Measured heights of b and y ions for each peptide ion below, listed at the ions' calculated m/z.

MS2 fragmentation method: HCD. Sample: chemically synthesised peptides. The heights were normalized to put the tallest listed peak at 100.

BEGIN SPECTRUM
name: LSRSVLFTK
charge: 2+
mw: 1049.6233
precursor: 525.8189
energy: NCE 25
m/z 147.11: 52 <y(1)>
m/z 248.16: 66 <y(2)>
m/z 328.71: 2 <b(6)²⁺>
m/z 357.22: 4 <b(3)>
m/z 395.23: 22 <y(3)>
m/z 402.24: 5 <b(7)²⁺>
m/z 425.76: 2 <y(7)²⁺>
m/z 444.26: 2 <b(4)>
m/z 452.77: 7 <b(8)²⁺>
m/z 469.28: 4 <y(8)²⁺>
m/z 508.31: 16 <y(4)>
m/z 543.32: 14 <b(5)>
m/z 656.41: 44 <b(6)>
m/z 803.48: 100 <b(7)>
m/z 904.53: 67 <b(8)>
END SPECTRUM

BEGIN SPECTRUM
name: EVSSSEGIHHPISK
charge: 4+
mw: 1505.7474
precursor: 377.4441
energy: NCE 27
m/z 147.11: 12 <y(1)>
m/z 222.64: 21 <y(4)²⁺>
m/z 229.12: 5 <b(2)>
m/z 234.14: 36 <y(2)>
m/z 240.14: 1 <y(6)³⁺>
m/z 291.17: 7 <y(5)²⁺>
m/z 296.84: 2 <y(8)³⁺>
m/z 316.15: 1 <b(3)>
m/z 347.23: 6 <y(3)>
m/z 359.70: 33 <y(6)²⁺>
m/z 368.86: 15 <y(10)³⁺>
m/z 397.88: 15 <y(11)³⁺>
m/z 416.25: 4 <y(7)²⁺>
m/z 426.89: 7 <y(12)³⁺>
m/z 444.28: 46 <y(4)>
m/z 444.76: 59 <y(8)²⁺>
m/z 509.28: 27 <y(9)²⁺>
m/z 552.79: 100 <y(10)²⁺>
m/z 581.34: 20 <y(5)>
m/z 596.31: 41 <y(11)²⁺>
m/z 639.83: 2 <y(12)²⁺>
m/z 718.40: 15 <y(6)>
m/z 888.51: 5 <y(8)>
m/z 1017.55: 2 <y(9)>
END SPECTRUM

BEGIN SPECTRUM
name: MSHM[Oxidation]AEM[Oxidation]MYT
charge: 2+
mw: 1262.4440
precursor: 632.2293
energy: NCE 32
m/z 120.07: 20 <y(1)>
m/z 219.08: 6 <b(2)>
m/z 283.13: 47 <y(2)>
m/z 352.13: 9 <b(6)²⁺>
m/z 356.14: 15 <b(3)>
m/z 425.65: 100 <b(7)²⁺>
m/z 491.17: 9 <b(8)²⁺>
m/z 503.17: 17 <b(4)>
m/z 574.21: 14 <b(5)>
m/z 703.25: 34 <b(6)>
m/z 850.29: 100 <b(7)>
m/z 981.33: 64 <b(8)>
m/z 1144.39: 5 <b(9)>
END SPECTRUM

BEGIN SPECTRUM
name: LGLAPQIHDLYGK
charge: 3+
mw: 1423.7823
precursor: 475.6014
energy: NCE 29
m/z 147.11: 3 <y(1)>
m/z 171.11: 20 <b(2)>
m/z 204.13: 7 <y(2)>
m/z 284.20: 6 <b(3)>
m/z 355.23: 1 <b(4)>
m/z 366.69: 1 <y(6)²⁺>
m/z 367.20: 4 <y(3)>
m/z 423.23: 1 <y(7)²⁺>
m/z 480.28: 4 <y(4)>
m/z 487.26: 2 <y(8)²⁺>
m/z 535.79: 100 <y(9)²⁺>
m/z 571.30: 28 <y(10)²⁺>
m/z 580.35: 1 <b(6)>
m/z 595.31: 5 <y(5)>
m/z 627.85: 3 <y(11)²⁺>
m/z 656.36: 19 <y(12)²⁺>
m/z 732.37: 12 <y(6)>
m/z 845.45: 11 <y(7)>
m/z 945.52: 1 <b(9)>
m/z 973.51: 4 <y(8)>
m/z 1070.56: 15 <y(9)>
m/z 1141.60: 2 <y(10)>
END SPECTRUM

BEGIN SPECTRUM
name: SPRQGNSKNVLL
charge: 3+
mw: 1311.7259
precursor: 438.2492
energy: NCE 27
m/z 132.10: 51 <y(1)>
m/z 185.09: 2 <b(2)>
m/z 235.13: 1 <b(4)²⁺>
m/z 245.19: 7 <y(2)>
m/z 263.64: 1 <b(5)²⁺>
m/z 320.66: 3 <b(6)²⁺>
m/z 341.19: 4 <b(3)>
m/z 364.18: 1 <b(7)²⁺>
m/z 428.23: 11 <b(8)²⁺>
m/z 469.25: 5 <b(4)>
m/z 485.25: 30 <b(9)²⁺>
m/z 526.27: 31 <b(5)>
m/z 534.78: 100 <b(10)²⁺>
m/z 586.39: 1 <y(5)>
m/z 591.32: 27 <b(11)²⁺>
m/z 613.35: 2 <y(11)²⁺>
m/z 640.32: 9 <b(6)>
m/z 673.42: 1 <y(6)>
m/z 727.35: 8 <b(7)>
m/z 855.44: 10 <b(8)>
END SPECTRUM

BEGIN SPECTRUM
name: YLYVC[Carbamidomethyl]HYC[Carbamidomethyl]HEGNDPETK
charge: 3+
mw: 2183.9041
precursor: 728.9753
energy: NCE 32
m/z 147.11: 23 <y(1)>
m/z 248.16: 49 <y(2)>
m/z 277.15: 49 <b(2)>
m/z 440.22: 16 <b(3)>
m/z 474.26: 100 <y(4)>
m/z 513.73: 5 <y(9)²⁺>
m/z 589.28: 4 <y(5)>
m/z 675.27: 7 <y(11)²⁺>
m/z 743.80: 21 <y(12)²⁺>
m/z 760.35: 19 <y(7)>
m/z 823.82: 38 <y(13)²⁺>
m/z 836.38: 5 <b(6)>
m/z 856.34: 14 <b(13)²⁺>
m/z 873.35: 24 <y(14)²⁺>
m/z 889.39: 10 <y(8)>
m/z 954.89: 48 <y(15)²⁺>
m/z 1011.43: 9 <y(16)²⁺>
m/z 1026.45: 10 <y(9)>
m/z 1186.48: 10 <y(10)>
m/z 1349.54: 12 <y(11)>
END SPECTRUM

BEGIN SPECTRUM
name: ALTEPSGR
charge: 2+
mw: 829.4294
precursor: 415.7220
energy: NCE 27
m/z 175.12: 12 <y(1)>
m/z 185.13: 23 <b(2)>
m/z 323.66: 10 <y(6)²⁺>
m/z 380.20: 10 <y(7)²⁺>
m/z 646.32: 100 <y(6)>
m/z 759.40: 4 <y(7)>
END SPECTRUM

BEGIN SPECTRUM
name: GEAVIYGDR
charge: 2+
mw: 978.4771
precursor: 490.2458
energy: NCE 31
m/z 175.12: 17 <y(1)>
m/z 187.07: 52 <b(2)>
m/z 255.62: 1 <y(4)²⁺>
m/z 258.11: 61 <b(3)>
m/z 290.15: 1 <y(2)>
m/z 312.16: 6 <y(5)²⁺>
m/z 347.17: 19 <y(3)>
m/z 357.18: 13 <b(4)>
m/z 361.70: 1 <y(6)²⁺>
m/z 470.26: 1 <b(5)>
m/z 510.23: 68 <y(4)>
m/z 623.31: 100 <y(5)>
m/z 722.38: 31 <y(6)>
m/z 793.42: 33 <y(7)>
END SPECTRUM

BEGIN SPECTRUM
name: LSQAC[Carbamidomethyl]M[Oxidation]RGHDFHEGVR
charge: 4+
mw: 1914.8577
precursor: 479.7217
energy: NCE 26
m/z 175.12: 4 <y(1)>
m/z 201.12: 9 <b(2)>
m/z 287.14: 1 <y(7)³⁺>
m/z 299.16: 5 <y(5)²⁺>
m/z 331.21: 4 <y(3)>
m/z 372.69: 15 <y(6)²⁺>
m/z 430.21: 2 <y(7)²⁺>
m/z 460.25: 6 <y(4)>
m/z 498.74: 1 <y(8)²⁺>
m/z 506.22: 6 <y(12)³⁺>
m/z 529.90: 22 <y(13)³⁺>
m/z 572.59: 30 <y(14)³⁺>
m/z 581.26: 1 <b(15)³⁺>
m/z 586.75: 5 <b(10)²⁺>
m/z 597.31: 5 <y(5)>
m/z 601.60: 100 <y(15)³⁺>
m/z 678.81: 1 <y(11)²⁺>
m/z 744.38: 3 <y(6)>
m/z 758.83: 4 <y(12)²⁺>
m/z 794.35: 9 <y(13)²⁺>
m/z 859.41: 2 <y(7)>
END SPECTRUM

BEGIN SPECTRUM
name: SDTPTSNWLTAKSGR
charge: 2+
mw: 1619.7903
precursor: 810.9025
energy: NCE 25
m/z 175.12: 3 <y(1)>
m/z 203.07: 7 <b(2)>
m/z 232.14: 3 <y(2)>
m/z 304.11: 7 <b(3)>
m/z 319.17: 14 <y(3)>
m/z 447.27: 8 <y(4)>
m/z 518.30: 7 <y(5)>
m/z 560.30: 4 <y(10)²⁺>
m/z 589.25: 3 <b(6)>
m/z 610.82: 3 <y(11)²⁺>
m/z 619.35: 17 <y(6)>
m/z 659.35: 100 <y(12)²⁺>
m/z 703.29: 2 <b(7)>
m/z 709.87: 84 <y(13)²⁺>
m/z 732.44: 14 <y(7)>
m/z 767.39: 2 <y(14)²⁺>
m/z 889.37: 4 <b(8)>
m/z 918.52: 12 <y(8)>
m/z 1002.45: 3 <b(9)>
m/z 1032.56: 8 <y(9)>
m/z 1119.59: 9 <y(10)>
m/z 1174.54: 2 <b(11)>
m/z 1220.64: 5 <y(11)>
m/z 1302.63: 2 <b(12)>
m/z 1317.69: 16 <y(12)>
m/z 1389.66: 2 <b(13)>
END SPECTRUM

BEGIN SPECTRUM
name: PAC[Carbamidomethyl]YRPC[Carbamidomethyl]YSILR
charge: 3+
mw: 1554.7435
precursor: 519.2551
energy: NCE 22
m/z 169.10: 30 <b(2)>
m/z 175.12: 5 <y(1)>
m/z 288.20: 1 <y(2)>
m/z 324.65: 5 <b(5)²⁺>
m/z 329.13: 9 <b(3)>
m/z 401.29: 1 <y(3)>
m/z 453.19: 2 <b(7)²⁺>
m/z 454.74: 3 <y(7)²⁺>
m/z 488.32: 2 <y(4)>
m/z 492.19: 1 <b(4)>
m/z 532.79: 6 <y(8)²⁺>
m/z 534.72: 1 <b(8)²⁺>
m/z 578.24: 2 <b(9)²⁺>
m/z 614.32: 27 <y(9)²⁺>
m/z 634.78: 2 <b(10)²⁺>
m/z 648.29: 1 <b(5)>
m/z 651.38: 1 <y(5)>
m/z 691.32: 1 <b(11)²⁺>
m/z 694.33: 100 <y(10)²⁺>
m/z 729.85: 77 <y(11)²⁺>
m/z 908.47: 2 <y(7)>
END SPECTRUM

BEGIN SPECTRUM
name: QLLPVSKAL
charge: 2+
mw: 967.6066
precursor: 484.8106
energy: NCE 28
m/z 132.10: 5 <y(1)>
m/z 203.14: 7 <y(2)>
m/z 242.15: 40 <b(2)>
m/z 307.70: 77 <y(6)²⁺>
m/z 331.23: 8 <y(3)>
m/z 355.23: 35 <b(3)>
m/z 364.24: 7 <y(7)²⁺>
m/z 383.74: 1 <b(7)²⁺>
m/z 418.27: 23 <y(4)>
m/z 419.26: 7 <b(8)²⁺>
m/z 452.29: 1 <b(4)>
m/z 517.33: 7 <y(5)>
m/z 551.36: 1 <b(5)>
m/z 614.39: 100 <y(6)>
m/z 638.39: 1 <b(6)>
m/z 727.47: 25 <y(7)>
m/z 766.48: 1 <b(7)>
m/z 837.52: 1 <b(8)>
m/z 840.56: 1 <y(8)>
END SPECTRUM